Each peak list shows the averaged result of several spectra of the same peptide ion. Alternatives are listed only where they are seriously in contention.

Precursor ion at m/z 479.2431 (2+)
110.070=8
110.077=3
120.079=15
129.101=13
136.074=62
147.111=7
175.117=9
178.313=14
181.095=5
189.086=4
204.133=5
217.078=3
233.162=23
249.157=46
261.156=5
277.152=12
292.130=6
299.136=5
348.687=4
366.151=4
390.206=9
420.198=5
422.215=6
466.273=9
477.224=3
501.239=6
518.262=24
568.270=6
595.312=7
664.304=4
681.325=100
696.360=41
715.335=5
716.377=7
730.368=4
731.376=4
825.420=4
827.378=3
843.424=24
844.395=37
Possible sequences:
1) LYYQNTR 0.99
Theoretical neutral mass: 956.4716 Da; Matched intensity: 50%; Species: Escherichia coli; Residues whose order the peaks leave open: L1-Y2, N5-T6
Assigned peaks:
110.070=8 (n/a)
110.077=3 (n/a)
120.079=15 (n/a)
129.101=13 (n/a)
136.074=62 (imm Y)
147.111=7 (n/a)
175.117=9 (y1)
178.313=14 (n/a)
181.095=5 (n/a)
189.086=4 (n/a)
204.133=5 (n/a)
217.078=3 (n/a)
233.162=23 (n/a)
249.157=46 (a2)
261.156=5 (n/a)
277.152=12 (b2)
292.130=6 (int YQ)
299.136=5 (n/a)
348.687=4 (n/a)
366.151=4 (n/a)
390.206=9 (y3)
420.198=5 (n/a)
422.215=6 (n/a)
466.273=9 (n/a)
477.224=3 (n/a)
501.239=6 (y4-NH3)
518.262=24 (y4)
568.270=6 (b4)
595.312=7 (n/a)
664.304=4 (b5-H2O)
681.325=100 (y5)
696.360=41 (n/a)
715.335=5 (n/a)
716.377=7 (n/a)
730.368=4 (n/a)
731.376=4 (n/a)
825.420=4 (n/a)
827.378=3 (n/a)
843.424=24 (n/a)
844.395=37 (n/a)

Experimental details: The analysed material came from Escherichia coli. Dissociation method: HCD.